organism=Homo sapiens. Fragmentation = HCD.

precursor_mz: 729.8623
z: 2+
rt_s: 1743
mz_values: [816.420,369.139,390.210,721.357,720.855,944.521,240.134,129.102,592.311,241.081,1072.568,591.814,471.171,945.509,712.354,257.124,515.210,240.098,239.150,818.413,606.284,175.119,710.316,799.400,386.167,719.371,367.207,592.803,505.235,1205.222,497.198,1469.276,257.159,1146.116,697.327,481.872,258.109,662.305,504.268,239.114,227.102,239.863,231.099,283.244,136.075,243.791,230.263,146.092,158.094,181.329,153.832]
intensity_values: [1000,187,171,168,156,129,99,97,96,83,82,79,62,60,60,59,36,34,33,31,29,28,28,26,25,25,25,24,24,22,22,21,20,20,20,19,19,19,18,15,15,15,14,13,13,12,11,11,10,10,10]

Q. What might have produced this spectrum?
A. EEQQKPLTDSQR, 0.98

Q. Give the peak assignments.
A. 158.09 y1-NH3; 175.12 y1; 231.10 a2; 240.10 int. EQ-H2O; 241.08 b2-H2O; 257.12 int. QQ; 257.16 int. QK; 258.11 int. EQ; 369.14 b3-H2O; 386.17 int. EQQ; 390.21 y3; 497.20 b4-H2O; 505.24 y4; 515.21 b4; 591.81 y10-H2O 2+; 592.31 y10-NH3 2+; 606.28 y5; 719.37 y6; 720.86 parent-H2O 2+; 721.36 parent-NH3 2+; 799.40 y7-NH3; 816.42 y7; 944.52 y8; 1072.57 y9